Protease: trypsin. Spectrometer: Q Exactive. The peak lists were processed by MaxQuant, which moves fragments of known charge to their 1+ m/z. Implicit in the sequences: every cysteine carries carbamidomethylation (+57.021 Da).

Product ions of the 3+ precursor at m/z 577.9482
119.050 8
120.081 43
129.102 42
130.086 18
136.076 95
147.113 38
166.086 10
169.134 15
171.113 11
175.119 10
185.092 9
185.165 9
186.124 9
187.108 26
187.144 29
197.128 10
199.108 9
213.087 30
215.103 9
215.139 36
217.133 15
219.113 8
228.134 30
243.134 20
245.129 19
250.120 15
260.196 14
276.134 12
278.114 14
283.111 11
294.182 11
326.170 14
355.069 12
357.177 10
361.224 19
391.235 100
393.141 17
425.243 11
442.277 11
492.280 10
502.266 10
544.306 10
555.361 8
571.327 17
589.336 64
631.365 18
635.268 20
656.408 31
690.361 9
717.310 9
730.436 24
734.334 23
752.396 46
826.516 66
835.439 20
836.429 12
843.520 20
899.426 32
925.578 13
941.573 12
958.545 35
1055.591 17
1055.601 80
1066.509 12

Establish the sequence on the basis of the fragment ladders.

The precursor has m/z 577.9482 and charge 3+, which gives a neutral mass of 1730.823 Da.

The y series is read from the C-terminus and starts from water plus a proton (19.018):
y1 147.113: +128.095 = K
y2 294.182: +147.069 = F
y3 391.235: +97.053 = P
y4 492.280: +101.045 = T
y5 589.336: +97.056 = P
y6 752.396: +163.060 = Y
y7 899.426: +147.030 = M(+15.99)
Interval from the last y ion to the full peptide (MH+): 832.40 = an open gap

The b ions, taken from the N-terminus, build up from a proton (1.007):
b2 243.134: +242.127 = tentatively E + L/I, or K + N, order unknown
b3 357.177: +114.043 = N
b5 635.268: +278.091 = tentatively D + Y, or F + M, or M + M(+15.99), order unknown
b6 734.334: +99.066 = V

Between the cleavages of b 734.334 and y 899.426, by the precursor mass: 99.08 = V

What the steps support is [gap 242.127]N[gap 278.091]VVM(ox)YPTPFK; they leave the rest open.

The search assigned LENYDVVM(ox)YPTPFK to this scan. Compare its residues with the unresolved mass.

- LE: calculated 242.127, observed 242.127
- YD: calculated 278.090, observed 278.091
The whole peptide comes to 1730.823 Da, against 1730.823 measured.

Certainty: 0.99
Marked peaks: 391.235 y3, 136.076 imm(Y), 589.336 y5, 752.396 y6, 120.081 imm(F), 129.102 y1-H2O, 147.113 y1, 215.139 a2, 899.426 y7, 187.108 int(DV-CO), 734.334 b6, 635.268 b5, 243.134 b2, 835.439 y7-CH4SO, 245.129 int(PF), 130.086 y1-NH3, 393.141 int(NYD), 571.327 y5-H2O, 250.120 int(NY-CO), 217.133 int(PF-CO), 278.114 int(NY), 294.182 y2, 171.113 int(PT-CO), 357.177 b3, 492.280 y4, 215.103 int(DV), 717.310 b6-NH3, 199.108 int(PT)